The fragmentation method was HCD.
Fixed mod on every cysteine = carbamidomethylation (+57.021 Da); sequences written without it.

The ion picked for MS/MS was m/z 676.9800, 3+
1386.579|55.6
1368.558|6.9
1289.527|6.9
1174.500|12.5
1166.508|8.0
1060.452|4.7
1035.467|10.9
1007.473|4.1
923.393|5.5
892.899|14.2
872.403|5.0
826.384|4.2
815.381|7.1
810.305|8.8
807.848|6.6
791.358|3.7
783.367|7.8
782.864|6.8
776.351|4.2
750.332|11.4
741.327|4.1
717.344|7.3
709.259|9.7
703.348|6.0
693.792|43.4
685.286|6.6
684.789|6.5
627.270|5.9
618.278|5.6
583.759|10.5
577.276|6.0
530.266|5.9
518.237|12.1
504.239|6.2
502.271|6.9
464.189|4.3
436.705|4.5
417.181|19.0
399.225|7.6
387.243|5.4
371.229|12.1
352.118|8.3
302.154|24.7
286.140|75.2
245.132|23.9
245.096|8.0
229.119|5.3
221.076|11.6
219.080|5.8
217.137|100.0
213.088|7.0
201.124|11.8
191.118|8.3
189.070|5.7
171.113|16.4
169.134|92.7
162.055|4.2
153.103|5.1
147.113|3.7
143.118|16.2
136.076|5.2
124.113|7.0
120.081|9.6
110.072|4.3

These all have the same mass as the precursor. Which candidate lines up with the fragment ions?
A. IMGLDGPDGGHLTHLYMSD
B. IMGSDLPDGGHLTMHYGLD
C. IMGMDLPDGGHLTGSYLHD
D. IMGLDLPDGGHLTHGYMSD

Answer: D
Matched b and y ions by option: 8 for A, 3 for B, 3 for C and 16 for D.

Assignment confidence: almost certain
Marked peaks: 110.072: immonium H, 136.076: immonium Y, 143.118: int. GL-CO, 171.113: int. GL, 189.070: int. MG, 201.124: int. LD-CO, 213.088: int. PD, 217.137: a2, 219.080: int. MS, 221.076: y2, 229.119: int. LD, 245.132: b2, 286.140: int. GLD, 302.154: b3, 352.118: y3, 399.225: int. GLDL, 417.181: int. MGLD, 464.189: int. PDGGH, 502.271: a5, 530.266: b5, 577.276: int. PDGGHL, 684.789: y13-H2O(2+), 685.286: y13-H2O(2+) iso1, 693.792: y13(2+), 709.259: y6, 741.327: y14-H2O(2+), 750.332: y14(2+), 807.848: y15(2+), 810.305: y7, 892.899: y17(2+), 923.393: y8, 1060.452: y9, 1174.500: y11, 1289.527: y12, 1368.558: y13-H2O, 1386.579: y13